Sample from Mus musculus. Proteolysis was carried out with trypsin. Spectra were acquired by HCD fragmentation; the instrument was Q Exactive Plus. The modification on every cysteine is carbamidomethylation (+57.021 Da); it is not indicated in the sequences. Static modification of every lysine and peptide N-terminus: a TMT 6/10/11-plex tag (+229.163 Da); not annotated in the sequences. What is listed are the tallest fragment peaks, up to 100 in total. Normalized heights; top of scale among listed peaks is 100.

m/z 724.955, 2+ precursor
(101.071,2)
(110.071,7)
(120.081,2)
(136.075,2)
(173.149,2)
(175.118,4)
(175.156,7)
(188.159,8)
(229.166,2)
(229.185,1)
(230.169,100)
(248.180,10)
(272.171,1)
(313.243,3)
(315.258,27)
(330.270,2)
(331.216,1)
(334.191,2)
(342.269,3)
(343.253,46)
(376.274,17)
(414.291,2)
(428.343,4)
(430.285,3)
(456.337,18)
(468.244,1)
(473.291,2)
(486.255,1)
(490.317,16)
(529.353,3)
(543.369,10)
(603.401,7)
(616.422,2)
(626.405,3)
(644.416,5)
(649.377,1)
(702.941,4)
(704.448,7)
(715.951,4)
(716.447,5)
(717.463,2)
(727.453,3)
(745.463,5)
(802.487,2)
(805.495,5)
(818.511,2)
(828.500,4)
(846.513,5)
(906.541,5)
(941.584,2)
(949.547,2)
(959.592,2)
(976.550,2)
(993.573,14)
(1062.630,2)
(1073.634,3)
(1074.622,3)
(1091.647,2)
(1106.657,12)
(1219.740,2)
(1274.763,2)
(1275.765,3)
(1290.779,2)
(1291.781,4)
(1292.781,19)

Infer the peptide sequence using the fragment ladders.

Precursor: m/z 724.955; charge: 2+; neutral mass: 1447.895 Da.

y series (read from the C-terminus; start 19.018, water plus a proton):
y1 376.274: +357.256 = K(+229.16)
y2 490.317: +114.043 = N
y3 603.401: +113.084 = L/I
y4 704.448: +101.047 = T
y5 805.495: +101.047 = T
y6 906.541: +101.046 = T
y7 993.573: +87.032 = S
y8 1106.657: +113.084 = L/I
Delta mass, final y ion to intact peptide (MH+): 342.25 = L/I with the terminal +229.16

In the b series, reading runs from the N-terminus and begins at a proton (1.007):
b1 343.253: +342.246 = L/I with the terminal +229.16
b2 456.337: +113.084 = L/I
b3 543.369: +87.032 = S
b4 644.416: +101.047 = T
b5 745.463: +101.047 = T
b6 846.513: +101.050 = T
b7 959.592: +113.079 = L/I
b8 1073.634: +114.042 = N
MH+ minus water minus the last b ion: 357.26 = K(+229.16)

IISTTTLNK, calculated mass 1447.902 Da, is the peptide that was matched. Caveat: nothing in these steps tells L from I.

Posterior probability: 99%
Ion assignments:
230.169	whole tag
343.253	b(1)
315.258	a(1)
456.337	b(2)
376.274	y(1)
490.317	y(2)
993.573	y(7)
1106.657	y(8)
543.369	b(3)
603.401	y(3)
704.448	y(4)
644.416	b(4)
805.495	y(5)
846.513	b(6)
745.463	b(5)
906.541	y(6)
716.447	parent-NH3++
828.500	b(6)-H2O
715.951	parent-H2O++
428.343	a(2)
727.453	b(5)-H2O
1073.634	b(8)
626.405	b(4)-H2O
941.584	b(7)-H2O
959.592	b(7)
717.463	a(5)
473.291	y(2)-NH3
976.550	y(7)-NH3
616.422	a(4)
818.511	a(6)